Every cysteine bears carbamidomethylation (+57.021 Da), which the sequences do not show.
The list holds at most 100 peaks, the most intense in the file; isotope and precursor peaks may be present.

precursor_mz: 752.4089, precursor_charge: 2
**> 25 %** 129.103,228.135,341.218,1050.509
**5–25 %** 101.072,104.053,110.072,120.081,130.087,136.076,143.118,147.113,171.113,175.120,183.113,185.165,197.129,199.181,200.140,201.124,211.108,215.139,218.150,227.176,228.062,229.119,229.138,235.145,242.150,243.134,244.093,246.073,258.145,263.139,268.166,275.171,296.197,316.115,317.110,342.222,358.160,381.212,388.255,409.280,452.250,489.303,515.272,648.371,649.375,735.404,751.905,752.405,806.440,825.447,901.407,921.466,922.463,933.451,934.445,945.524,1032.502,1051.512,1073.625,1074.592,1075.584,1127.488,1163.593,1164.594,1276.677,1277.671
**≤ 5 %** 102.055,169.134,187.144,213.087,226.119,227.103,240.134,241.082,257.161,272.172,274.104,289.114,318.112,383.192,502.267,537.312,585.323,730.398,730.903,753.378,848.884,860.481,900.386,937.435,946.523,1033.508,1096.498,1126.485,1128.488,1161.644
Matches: unassigned
Precursor neutral mass: 1502.803 Da

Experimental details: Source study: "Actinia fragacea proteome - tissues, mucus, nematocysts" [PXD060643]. Species: Actinia fragacea. Recorded for this sample: extract: SDT buffer protein extract, trypsin digest. Protease: trypsin. These are HCD spectra acquired on Q Exactive HF.